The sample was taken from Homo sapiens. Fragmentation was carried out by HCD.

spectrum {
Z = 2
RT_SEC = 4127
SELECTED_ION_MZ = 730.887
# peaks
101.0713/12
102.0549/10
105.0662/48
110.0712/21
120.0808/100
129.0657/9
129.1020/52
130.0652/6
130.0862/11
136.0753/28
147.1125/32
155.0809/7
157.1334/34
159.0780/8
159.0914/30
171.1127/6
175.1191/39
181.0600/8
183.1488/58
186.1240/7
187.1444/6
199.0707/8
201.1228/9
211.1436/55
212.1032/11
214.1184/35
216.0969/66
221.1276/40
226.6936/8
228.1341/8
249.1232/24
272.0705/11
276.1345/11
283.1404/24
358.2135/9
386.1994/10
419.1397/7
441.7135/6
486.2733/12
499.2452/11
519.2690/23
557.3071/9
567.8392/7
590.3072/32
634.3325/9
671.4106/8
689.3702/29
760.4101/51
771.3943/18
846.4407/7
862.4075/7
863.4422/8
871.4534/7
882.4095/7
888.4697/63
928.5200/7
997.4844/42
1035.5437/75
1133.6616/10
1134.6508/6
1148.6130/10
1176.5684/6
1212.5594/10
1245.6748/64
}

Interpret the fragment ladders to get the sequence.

The precursor ion at m/z 730.887 carries charge 2+, so its neutral mass is 1459.759 Da.

y ladder (C-terminus first), start = water + proton (19.018):
y1 175.1191: +156.1013 = R
y ion 519.2690: +344.1499 = residues not identified by this step
y ion 590.3072: +71.0382 = A
y ion 689.3702: +99.0630 = V
y ion 760.4101: +71.0399 = A
y ion 888.4697: +128.0596 = Q
y ion 1035.5437: +147.0740 = F
y ion 1148.6130: +113.0693 = L/I
y ion 1245.6748: +97.0618 = P
Remaining mass between the last y ion and MH+: 215.09 = a gap that fits N + T, or Q + S (order open)

Reading the b ions from the N-terminus, with a proton (1.007) as the start:
b2 216.0969: +215.0896 = a gap that fits N + T, or Q + S (order open)
b ion 871.4534: +655.3565 = residues not identified by this step

Combined: [215.0896 Da]PLFQAVA[344.1499 Da]R. These steps give only the mass of each gap. Each L may be isoleucine.

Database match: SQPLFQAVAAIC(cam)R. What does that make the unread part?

215.0896 = SQ (calculated 215.091)
344.1499 = AIC(cam) (calculated 344.152)
Calculated mass 1459.761 Da; observed 1459.759 Da.

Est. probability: 0.99
Fragment assignments:
- 120.08: F immonium
- 1035.54: y_9
- 216.10: b_2
- 1245.67: y_11
- 888.47: y_8
- 183.15: internal PL-CO
- 211.14: internal PL
- 760.41: y_7
- 175.12: y_1
- 590.31: y_5
- 689.37: y_6
- 519.27: y_4
- 486.27: internal QPLF
- 101.07: Q immonium
- 276.13: internal FQ
- 1148.61: y_10
- 557.31: internal PLFQA
- 358.21: internal PLF
- 199.07: b_2-NH3
- 871.45: b_8
- 171.11: internal AV